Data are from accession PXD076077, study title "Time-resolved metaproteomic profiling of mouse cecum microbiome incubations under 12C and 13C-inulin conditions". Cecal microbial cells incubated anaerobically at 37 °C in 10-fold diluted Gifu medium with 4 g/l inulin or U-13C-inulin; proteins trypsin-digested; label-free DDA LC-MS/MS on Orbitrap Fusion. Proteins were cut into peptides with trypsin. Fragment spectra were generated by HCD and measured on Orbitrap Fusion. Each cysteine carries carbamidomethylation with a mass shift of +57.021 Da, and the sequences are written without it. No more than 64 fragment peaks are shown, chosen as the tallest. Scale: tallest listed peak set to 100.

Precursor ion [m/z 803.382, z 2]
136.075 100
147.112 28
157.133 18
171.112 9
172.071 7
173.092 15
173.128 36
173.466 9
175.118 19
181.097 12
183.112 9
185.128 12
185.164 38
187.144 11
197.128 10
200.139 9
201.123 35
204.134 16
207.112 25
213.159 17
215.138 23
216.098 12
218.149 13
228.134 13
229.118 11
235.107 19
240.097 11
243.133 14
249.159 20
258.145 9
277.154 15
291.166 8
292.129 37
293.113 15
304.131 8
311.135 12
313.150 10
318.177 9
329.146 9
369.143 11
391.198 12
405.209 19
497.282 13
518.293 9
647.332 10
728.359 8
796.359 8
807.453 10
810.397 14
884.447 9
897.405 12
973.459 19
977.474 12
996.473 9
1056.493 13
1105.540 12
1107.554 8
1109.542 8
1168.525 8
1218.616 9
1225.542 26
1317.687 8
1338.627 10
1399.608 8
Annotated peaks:
Y immonium: 136.075
y1: 147.112
a2: 207.112
y4: 405.209
y8: 973.459
b2: 235.107
y2: 204.134
y7: 810.397
int. NLY: 391.198
y6: 647.332
y3: 318.177
y5: 518.293
b7: 796.359
Assignment: YANGNLYYEISNGK - 0.99
Chemical formula: C72H104N18O24; Theoretical neutral mass: 1604.7471 Da; Matched intensity: 29%; Cleavages seen: 9 of 13